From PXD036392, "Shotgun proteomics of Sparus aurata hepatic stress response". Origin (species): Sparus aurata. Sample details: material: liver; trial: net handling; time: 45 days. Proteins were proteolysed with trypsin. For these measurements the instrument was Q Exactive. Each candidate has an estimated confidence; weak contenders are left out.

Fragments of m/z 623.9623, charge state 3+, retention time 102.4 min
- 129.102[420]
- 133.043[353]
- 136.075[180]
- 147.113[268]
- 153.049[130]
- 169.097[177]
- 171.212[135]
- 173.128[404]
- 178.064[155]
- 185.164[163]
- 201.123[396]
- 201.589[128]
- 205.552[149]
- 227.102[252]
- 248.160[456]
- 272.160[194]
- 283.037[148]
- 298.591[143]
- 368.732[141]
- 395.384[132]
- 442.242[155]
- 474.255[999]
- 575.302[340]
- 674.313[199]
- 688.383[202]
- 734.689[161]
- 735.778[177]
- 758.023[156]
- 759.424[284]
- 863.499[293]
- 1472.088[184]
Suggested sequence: QSDFLTVC[Carbamidomethyl]C[Carbamidomethyl]ALTPETK [90%]
Elemental formula: C79H128N20O28S2 | Calculated mass: 1868.8648 Da | Precursor mass error: +0.1 ppm | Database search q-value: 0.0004 | Source protein: Glyoxylate reductase/hydroxypyruvate reductase (grhprb, A0A671UDP4) | Protein's organism: Sparus aurata | Measured neutral mass: 1868.865 Da | Stretches of unproven order: Q1-C9, P13-E14
Fragment matches: 129.10 (y1-H2O) | 133.04 (immonium C(cam)) | 147.11 (y1) | 248.16 (y2) | 474.26 (y4) | 575.30 (y5) | 674.31 (b6-H2O) | 688.38 (y6) | 759.42 (y7)